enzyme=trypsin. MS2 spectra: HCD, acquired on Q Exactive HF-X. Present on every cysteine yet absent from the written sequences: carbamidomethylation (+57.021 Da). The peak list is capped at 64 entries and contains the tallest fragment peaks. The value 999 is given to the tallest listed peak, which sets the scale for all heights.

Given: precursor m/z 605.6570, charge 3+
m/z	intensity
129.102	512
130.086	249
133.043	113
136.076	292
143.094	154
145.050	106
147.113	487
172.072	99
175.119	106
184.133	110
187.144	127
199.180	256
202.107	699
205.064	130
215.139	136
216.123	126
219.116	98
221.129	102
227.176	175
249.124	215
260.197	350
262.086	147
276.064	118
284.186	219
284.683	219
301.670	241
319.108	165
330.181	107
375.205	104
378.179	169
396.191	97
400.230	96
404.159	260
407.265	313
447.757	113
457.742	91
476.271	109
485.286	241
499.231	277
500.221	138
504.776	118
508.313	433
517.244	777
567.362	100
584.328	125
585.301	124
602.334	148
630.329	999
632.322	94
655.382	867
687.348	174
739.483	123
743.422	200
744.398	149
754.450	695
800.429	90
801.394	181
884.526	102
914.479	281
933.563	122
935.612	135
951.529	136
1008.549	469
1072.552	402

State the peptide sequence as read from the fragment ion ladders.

The precursor has m/z 605.6570 and charge 3+, which gives a neutral mass of 1813.949 Da.

y series, read from the C-terminus, starting from water plus a proton (19.018):
y1 147.113: +128.095 = K
y2 260.197: +113.084 = L/I
y3 407.265: +147.068 = F
y4 508.313: +101.048 = T
y5 655.382: +147.069 = F
y6 754.450: +99.068 = V
y(n) 1072.552: +318.102 = a stretch of undetermined residues
Delta (MH+ - last y): 742.40 = a stretch of undetermined residues

The b ladder begins at 1.007 (a proton) and is read from the N-terminus:
b2 276.064: +275.057 = maybe C(+57.02) + D; order not shown
b3 404.159: +128.095 = K
b4 517.244: +113.085 = L/I
b5 630.329: +113.085 = L/I
b7 800.429: +170.100 = maybe A + V, or G + L/I; order not shown
b(n) 914.479: +114.050 = perhaps N, or G + G

Across the two ladders, b 630.329 to the complement of y 1072.552: 113.08 = L/I
Across the two ladders, b 800.429 to the complement of y 1072.552: 57.02 = G
Across the two ladders, b 914.479 to the complement of y 754.450: 147.03 = M(+15.99)

The steps fix (275.057 Da)KLLLG(114.050 Da)M[Oxidation]VFTFLK, where a mass stands for residues that they leave open. Leu and Ile weigh the same, so both are written L.

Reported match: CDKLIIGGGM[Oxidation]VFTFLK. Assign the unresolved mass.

- C[Carbamidomethyl]D: calculated 275.058, observed 275.057
- GG: calculated 114.043, observed 114.050
The peptide's calculated mass is 1813.947 Da.

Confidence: 0.99
Assignments: 129.102 = y1-H2O; 130.086 = y1-NH3; 133.043 = a1; 147.113 = y1; 172.072 = int. GGG; 199.180 = int. LI-CO; 205.064 = int. GM[Oxidation]; 221.129 = int. FT-CO; 227.176 = int. LI; 249.124 = int. FT; 260.197 = y2; 262.086 = int. GGM[Oxidation]; 276.064 = b2; 319.108 = int. GGGM[Oxidation]; 378.179 = int. FTF-H2O; 396.191 = int. FTF; 404.159 = b3; 407.265 = y3; 457.742 = b9^2+; 499.231 = b4-H2O; 500.221 = b4-NH3; 508.313 = y4; 517.244 = b4; 584.328 = precursor-CH4SO^3+; 602.334 = a5; 630.329 = b5; 655.382 = y5; 754.450 = y6; 800.429 = b7; 914.479 = b9; 951.529 = y9-CH4SO; 1008.549 = y10-CH4SO; 1072.552 = y10